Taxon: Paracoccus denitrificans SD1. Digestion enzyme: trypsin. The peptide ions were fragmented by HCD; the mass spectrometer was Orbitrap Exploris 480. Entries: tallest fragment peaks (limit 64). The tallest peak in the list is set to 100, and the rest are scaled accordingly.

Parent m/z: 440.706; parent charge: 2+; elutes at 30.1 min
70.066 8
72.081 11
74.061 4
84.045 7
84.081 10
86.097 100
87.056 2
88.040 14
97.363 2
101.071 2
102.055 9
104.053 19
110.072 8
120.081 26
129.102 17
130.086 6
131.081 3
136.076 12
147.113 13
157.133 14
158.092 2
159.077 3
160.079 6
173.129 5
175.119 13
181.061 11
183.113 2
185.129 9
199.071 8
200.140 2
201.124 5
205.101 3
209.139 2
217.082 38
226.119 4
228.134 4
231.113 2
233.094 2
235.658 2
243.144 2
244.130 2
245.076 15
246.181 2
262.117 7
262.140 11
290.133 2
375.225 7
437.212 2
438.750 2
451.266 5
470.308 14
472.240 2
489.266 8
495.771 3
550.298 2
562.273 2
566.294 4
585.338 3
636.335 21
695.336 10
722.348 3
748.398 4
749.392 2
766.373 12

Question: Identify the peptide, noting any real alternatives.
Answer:
#1 DEFNLDK	near certain

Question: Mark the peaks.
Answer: 86.097: imm L/I | 217.082: a2 | 120.081: imm F | 636.335: y5 | 129.102: y1-H2O | 245.076: b2 | 88.040: a1 | 147.113: y1 | 262.140: y2 | 84.081: imm K-NH3 | 102.055: imm E | 489.266: y4 | 375.225: y3 | 262.117: internal-FN | 84.045: imm E-H2O | 130.086: y1-NH3 | 228.134: internal-NL | 472.240: y4-NH3 | 200.140: internal-NL-CO | 87.056: imm N | 244.130: y2-H2O